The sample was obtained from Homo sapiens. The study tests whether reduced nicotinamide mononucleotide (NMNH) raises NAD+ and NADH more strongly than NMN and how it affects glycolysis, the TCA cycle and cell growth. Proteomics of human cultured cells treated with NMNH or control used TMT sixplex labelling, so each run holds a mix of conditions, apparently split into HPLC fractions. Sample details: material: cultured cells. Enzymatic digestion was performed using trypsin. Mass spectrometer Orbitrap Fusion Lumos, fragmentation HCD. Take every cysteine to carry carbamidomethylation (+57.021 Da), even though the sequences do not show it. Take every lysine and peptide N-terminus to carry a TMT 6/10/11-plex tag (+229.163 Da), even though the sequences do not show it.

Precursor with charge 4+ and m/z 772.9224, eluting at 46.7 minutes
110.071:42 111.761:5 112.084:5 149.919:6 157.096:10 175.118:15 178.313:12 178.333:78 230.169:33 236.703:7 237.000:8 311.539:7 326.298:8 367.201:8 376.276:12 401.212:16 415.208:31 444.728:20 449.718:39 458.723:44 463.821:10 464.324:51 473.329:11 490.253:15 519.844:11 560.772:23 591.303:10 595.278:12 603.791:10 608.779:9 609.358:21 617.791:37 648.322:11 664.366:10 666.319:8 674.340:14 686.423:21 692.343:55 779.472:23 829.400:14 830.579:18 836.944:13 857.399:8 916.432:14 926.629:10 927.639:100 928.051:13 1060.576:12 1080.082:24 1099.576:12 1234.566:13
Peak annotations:
376.276  y1
830.579  y3
927.639  y4
464.324  y4++
686.423  y8++
779.472  y10++
928.051  y13++
490.253  b2
591.303  b3
692.343  b4
829.400  b5
415.208  b5++
916.432  b6
458.723  b6++
560.772  b8++
1234.566  b9
617.791  b9++
666.319  b10++
519.844  y5-NH3++
674.340  b4-H2O
449.718  b6-H2O++
608.779  b9-H2O++
110.071  imm H
230.169  intact tag
Call: METTHSFGNPSISVSTQQPPKK (very strong, 99%)
Mods: only the fixed ones; Calculated mass: 3087.6632 Da; Error: -0.9 ppm; Matched intensity: 64%; Backbone bonds with an ion: 13 of 21; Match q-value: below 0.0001; Protein: Lipoma-preferred partner (LPP, Q93052); Residues: 23-44; Organism: Homo sapiens